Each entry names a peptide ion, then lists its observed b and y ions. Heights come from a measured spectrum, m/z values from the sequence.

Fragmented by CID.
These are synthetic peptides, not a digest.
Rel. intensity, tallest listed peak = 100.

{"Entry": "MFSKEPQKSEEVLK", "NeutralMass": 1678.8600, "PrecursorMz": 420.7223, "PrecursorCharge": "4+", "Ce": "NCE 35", "peakList": [[516.947,100,"y13+++"],[529.298,11,"y9++"],[279.116,10,"b2"],[353.201,8,"y9+++"],[467.924,4,"y12+++"],[704.383,3,"y6"],[359.265,2,"y3"],[657.867,2,"y11++"],[593.819,2,"y10++"],[488.308,2,"y4"],[488.750,2,"b8++"],[710.842,2,"b12++"],[474.231,1,"b12+++"],[596.787,1,"b10++"],[130.602,1,"y2++"],[661.308,1,"b11++"],[494.243,1,"b4"],[260.197,1,"y2"],[147.113,1,"y1"],[623.286,1,"b5"],[360.673,1,"b6++"],[832.477,1,"y7"],[398.194,1,"b10+++"],[480.772,1,"y8++"],[617.350,1,"y5"],[366.148,1,"b3"],[355.180,1,"b9+++"],[532.266,1,"b9++"],[244.658,1,"y4++"],[326.169,1,"b8+++"],[180.136,1,"y3++"],[424.702,1,"b7++"],[247.625,1,"b4++"],[278.164,1,"y7+++"],[309.179,1,"y5++"],[1057.589,1,"y9"],[767.385,1,"b13++"],[720.339,1,"b6"],[848.397,1,"b7"],[960.536,1,"y8"],[1186.631,1,"y10"],[1063.524,1,"b9"],[976.492,1,"b8"],[1192.567,1,"b10"]]}

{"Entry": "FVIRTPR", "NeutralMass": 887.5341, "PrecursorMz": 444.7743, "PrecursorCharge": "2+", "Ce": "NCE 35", "peakList": [[247.144,100,"b2"],[373.219,62,"y3"],[272.172,50,"y2"],[175.119,44,"y1"],[516.329,43,"b4"],[321.706,36,"y5++"],[371.240,34,"y6++"],[617.377,29,"b5"],[642.405,26,"y5"],[714.430,17,"b6"],[529.320,12,"y4"],[265.164,9,"y4++"],[360.228,7,"b3"],[741.473,4,"y6"],[309.192,2,"b5++"]]}

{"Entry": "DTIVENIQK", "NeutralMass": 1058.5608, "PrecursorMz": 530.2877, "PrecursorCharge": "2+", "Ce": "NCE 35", "peakList": [[730.409,100,"y6"],[631.341,61,"y5"],[422.250,35,"y7++"],[843.493,34,"y7"],[429.234,29,"b4"],[330.166,25,"b3"],[502.298,18,"y4"],[913.463,15,"b8"],[217.082,12,"b2"],[785.404,10,"b7"],[558.277,8,"b5"],[275.171,6,"y2"],[388.255,3,"y3"],[472.774,3,"y8++"],[672.320,2,"b6"],[365.708,1,"y6++"],[316.174,1,"y5++"],[251.653,1,"y4++"],[944.541,1,"y8"]]}

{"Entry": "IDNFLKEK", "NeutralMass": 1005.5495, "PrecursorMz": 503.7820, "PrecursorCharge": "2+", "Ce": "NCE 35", "peakList": [[389.727,100,"y6++"],[447.240,82,"y7++"],[893.473,31,"y7"],[664.403,21,"y5"],[778.446,18,"y6"],[490.230,16,"b4"],[517.334,15,"y4"],[404.250,11,"y3"],[860.451,11,"b7"],[731.409,10,"b6"],[343.161,8,"b3"],[276.155,8,"y2"],[430.729,6,"b7++"],[229.118,6,"b2"],[603.314,5,"b5"],[259.171,3,"y4++"],[366.208,3,"b6++"],[147.113,2,"y1"]]}

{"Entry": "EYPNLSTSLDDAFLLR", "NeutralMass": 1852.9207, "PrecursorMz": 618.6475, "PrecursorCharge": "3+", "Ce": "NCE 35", "peakList": [[781.415,100,"y14++"],[548.355,57,"y4"],[401.287,39,"y3"],[274.681,22,"y4++"],[288.203,22,"y2"],[849.446,17,"y7"],[734.420,14,"y6"],[575.809,13,"y10++"],[675.867,7,"y12++"],[310.200,7,"y5++"],[293.113,7,"b2"],[704.325,7,"b6"],[732.888,7,"y13++"],[525.285,6,"y9++"],[367.713,5,"y6++"],[504.209,4,"b4"],[390.166,3,"b3"],[481.769,3,"y8++"],[425.227,2,"y7++"],[175.119,2,"y1"],[892.405,1,"b8"],[201.147,1,"y3++"],[1120.516,1,"b10"],[1005.489,1,"b9"],[1150.610,1,"y10"],[1306.580,1,"b12"],[619.325,1,"y11++"],[619.393,1,"y5"],[1049.563,1,"y9"],[1453.648,1,"b13"]]}

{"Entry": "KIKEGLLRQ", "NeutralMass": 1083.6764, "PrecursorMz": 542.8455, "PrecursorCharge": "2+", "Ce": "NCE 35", "peakList": [[469.811,100,"b8++"],[478.798,72,"y8++"],[843.505,66,"y7"],[715.410,62,"y6"],[422.256,56,"y7++"],[586.367,52,"y5"],[499.324,42,"b4"],[938.615,40,"b8"],[529.346,32,"y4"],[956.589,29,"y8"],[370.281,13,"b3"],[416.262,13,"y3"],[242.186,13,"b2"],[669.429,12,"b6"],[782.513,8,"b7"],[303.178,8,"y2"],[358.208,7,"y6++"],[556.345,4,"b5"],[335.218,2,"b6++"],[265.176,1,"y4++"],[250.166,1,"b4++"]]}

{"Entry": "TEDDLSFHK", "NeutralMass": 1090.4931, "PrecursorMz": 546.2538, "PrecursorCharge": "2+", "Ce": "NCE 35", "peakList": [[861.410,100,"y7"],[231.098,30,"b2"],[518.272,29,"y4"],[431.209,25,"y7++"],[431.240,25,"y3"],[746.383,22,"y6"],[631.356,22,"y5"],[945.395,15,"b8"],[461.151,13,"b4"],[346.124,10,"b3"],[495.730,8,"y8++"],[284.172,5,"y2"],[574.235,5,"b5"],[990.453,2,"y8"],[661.268,2,"b6"],[316.182,2,"y5++"],[473.201,1,"b8++"],[373.695,1,"y6++"],[808.336,1,"b7"]]}